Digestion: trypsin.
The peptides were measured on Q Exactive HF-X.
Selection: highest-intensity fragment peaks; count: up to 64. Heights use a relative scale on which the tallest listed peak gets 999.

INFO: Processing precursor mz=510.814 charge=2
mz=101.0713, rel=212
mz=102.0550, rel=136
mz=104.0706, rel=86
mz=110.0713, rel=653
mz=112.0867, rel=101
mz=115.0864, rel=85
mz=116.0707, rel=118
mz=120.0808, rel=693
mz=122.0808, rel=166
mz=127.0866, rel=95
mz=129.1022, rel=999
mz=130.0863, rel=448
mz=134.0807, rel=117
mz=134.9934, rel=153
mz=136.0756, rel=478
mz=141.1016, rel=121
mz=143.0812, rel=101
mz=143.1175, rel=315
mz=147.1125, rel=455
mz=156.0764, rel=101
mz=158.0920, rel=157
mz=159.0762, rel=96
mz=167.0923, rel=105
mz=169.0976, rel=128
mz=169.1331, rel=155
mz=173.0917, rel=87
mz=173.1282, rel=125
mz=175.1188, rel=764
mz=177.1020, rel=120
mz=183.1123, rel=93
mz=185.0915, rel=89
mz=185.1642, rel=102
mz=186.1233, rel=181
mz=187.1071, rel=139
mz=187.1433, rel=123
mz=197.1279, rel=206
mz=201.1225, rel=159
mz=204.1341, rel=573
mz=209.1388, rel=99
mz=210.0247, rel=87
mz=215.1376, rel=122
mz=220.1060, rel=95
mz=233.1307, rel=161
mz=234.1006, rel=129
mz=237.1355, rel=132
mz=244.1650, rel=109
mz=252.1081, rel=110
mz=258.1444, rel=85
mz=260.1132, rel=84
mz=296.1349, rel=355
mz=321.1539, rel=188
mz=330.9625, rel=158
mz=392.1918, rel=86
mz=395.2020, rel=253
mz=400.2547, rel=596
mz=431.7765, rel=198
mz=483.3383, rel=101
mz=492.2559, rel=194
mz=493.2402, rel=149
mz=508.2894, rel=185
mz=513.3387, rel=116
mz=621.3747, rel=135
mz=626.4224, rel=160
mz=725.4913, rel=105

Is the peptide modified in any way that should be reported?
No reportable modification.

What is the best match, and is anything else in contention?
GTHVIIPVGK, secure

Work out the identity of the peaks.
y1-18 at 129.1022, Imm-H at 110.0713, y4 at 400.2547, y2 at 204.1341, y1 at 147.1125, y1-17 at 130.0863, b3 at 296.1349, b4 at 395.2020, y8^2 at 431.7765, b5 at 508.2894, y2-18 at 186.1233, y6 at 626.4224, y2-17 at 187.1071, b6 at 621.3747, y5 at 513.3387, y7 at 725.4913, b2 at 159.0762

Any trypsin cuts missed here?
None present.

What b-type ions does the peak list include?
b2, b3, b4, b5 and b6.